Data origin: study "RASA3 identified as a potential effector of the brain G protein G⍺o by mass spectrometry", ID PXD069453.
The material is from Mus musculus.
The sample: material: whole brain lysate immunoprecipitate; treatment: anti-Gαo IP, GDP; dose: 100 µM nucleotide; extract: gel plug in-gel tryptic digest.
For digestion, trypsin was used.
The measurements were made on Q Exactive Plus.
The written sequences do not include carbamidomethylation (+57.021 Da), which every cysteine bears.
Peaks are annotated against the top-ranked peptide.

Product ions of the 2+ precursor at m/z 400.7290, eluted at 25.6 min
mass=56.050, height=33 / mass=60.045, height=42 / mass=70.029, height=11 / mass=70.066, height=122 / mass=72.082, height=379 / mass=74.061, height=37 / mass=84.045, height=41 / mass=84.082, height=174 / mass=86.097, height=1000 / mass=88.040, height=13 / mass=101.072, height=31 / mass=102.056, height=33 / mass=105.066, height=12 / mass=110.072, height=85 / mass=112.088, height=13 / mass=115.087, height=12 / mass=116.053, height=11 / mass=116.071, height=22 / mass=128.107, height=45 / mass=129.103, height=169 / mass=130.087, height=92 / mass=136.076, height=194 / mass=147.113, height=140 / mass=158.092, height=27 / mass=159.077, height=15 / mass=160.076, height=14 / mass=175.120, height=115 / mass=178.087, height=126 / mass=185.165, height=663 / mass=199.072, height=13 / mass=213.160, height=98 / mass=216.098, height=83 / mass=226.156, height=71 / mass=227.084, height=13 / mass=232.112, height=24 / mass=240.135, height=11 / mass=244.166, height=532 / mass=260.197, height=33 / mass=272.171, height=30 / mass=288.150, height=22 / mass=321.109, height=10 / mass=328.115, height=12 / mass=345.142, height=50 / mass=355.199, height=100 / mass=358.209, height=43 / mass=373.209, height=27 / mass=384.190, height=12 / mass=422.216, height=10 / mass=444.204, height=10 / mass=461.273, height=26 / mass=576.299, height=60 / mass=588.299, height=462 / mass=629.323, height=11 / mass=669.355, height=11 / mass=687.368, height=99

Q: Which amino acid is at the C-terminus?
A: Lysine [K].

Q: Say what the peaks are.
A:
mz,ion
60.05,imm(S)
70.07,imm(P)
72.08,imm(V)
84.05,imm(E-H2O)
84.08,imm(K-NH3)
86.10,imm(L/I)
101.07,imm(Q)
102.06,imm(E)
129.10,y1-H2O
130.09,y1-NH3
147.11,y1
185.17,a2
213.16,b2
216.10,int. SQ
226.16,y2-H2O
244.17,y2
345.14,int. SQE
355.20,y3-H2O
373.21,y3
588.30,y5
669.36,y6-H2O
687.37,y6

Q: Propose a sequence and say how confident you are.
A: LVSQEPK
Est. probability: 0.98

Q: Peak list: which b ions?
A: b2.

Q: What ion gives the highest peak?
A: The peak at m/z 86.097 is imm(L/I): the immonium ion of leucine or isoleucine.

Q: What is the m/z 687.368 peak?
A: The ion y6 gives the peak at m/z 687.368; it corresponds to the last 6 residues (VSQEPK), charge 1+.

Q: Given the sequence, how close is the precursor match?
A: Theoretical m/z = 400.7293, thus error = -0.7 ppm.